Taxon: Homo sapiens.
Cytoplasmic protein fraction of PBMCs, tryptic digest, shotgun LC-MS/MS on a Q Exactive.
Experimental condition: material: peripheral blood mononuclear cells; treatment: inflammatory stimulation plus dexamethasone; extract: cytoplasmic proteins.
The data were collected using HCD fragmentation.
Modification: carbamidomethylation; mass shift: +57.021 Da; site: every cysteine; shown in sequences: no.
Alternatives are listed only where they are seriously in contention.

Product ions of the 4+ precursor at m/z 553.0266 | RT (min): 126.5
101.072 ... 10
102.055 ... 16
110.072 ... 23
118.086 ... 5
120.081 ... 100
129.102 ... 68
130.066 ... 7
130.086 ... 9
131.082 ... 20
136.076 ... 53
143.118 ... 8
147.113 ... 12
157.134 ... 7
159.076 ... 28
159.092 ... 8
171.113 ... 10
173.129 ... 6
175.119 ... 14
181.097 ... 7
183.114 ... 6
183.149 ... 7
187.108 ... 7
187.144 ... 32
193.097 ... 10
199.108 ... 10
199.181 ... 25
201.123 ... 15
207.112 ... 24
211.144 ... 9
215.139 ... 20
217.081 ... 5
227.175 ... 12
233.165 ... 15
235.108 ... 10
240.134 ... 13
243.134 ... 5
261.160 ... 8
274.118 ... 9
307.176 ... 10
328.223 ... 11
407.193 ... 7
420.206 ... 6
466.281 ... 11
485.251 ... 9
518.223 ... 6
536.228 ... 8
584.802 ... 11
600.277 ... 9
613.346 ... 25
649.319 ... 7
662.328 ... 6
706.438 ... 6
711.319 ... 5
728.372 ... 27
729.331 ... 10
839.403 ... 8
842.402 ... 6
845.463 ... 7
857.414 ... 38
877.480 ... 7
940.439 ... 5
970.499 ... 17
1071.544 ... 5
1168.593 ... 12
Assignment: TGSFIEKYDPTIEDFYRK 0.99
Calculated monoisotopic mass: 2208.0739 Da; Error: +1.5 ppm; Backbone bonds with an ion: 9 of 17; Protein match: Ras-related protein Rap-2b (RAP2B, P61225); Taxon: Homo sapiens; Measured neutral mass: 2208.077 Da; Residues whose order the peaks leave open: T1-G2, S3-D9, Y16-R17
Explained peaks: y1+ 147.113, y3+ 466.281, y4+ 613.346, y4++ 307.176, y5+ 728.372, y6+ 857.414, y7+ 970.499, y8+ 1071.544, y9+ 1168.593, y9++ 584.802, b2+ 159.076, y1-H2O+ 129.102, y1-NH3+ 130.086, y6-H2O+ 839.403, y6-H2O++ 420.206, a2+ 131.082, internal PT-CO 171.113, internal PT-H2O 181.097, internal TI-CO 187.144, internal PT 199.108, internal SF-CO 207.112, internal TI 215.139, internal FI-CO 233.165, internal SF 235.108, internal IE 243.134, internal FI 261.160, internal KYD 407.193, imm E 102.055, imm F 120.081, imm Y 136.076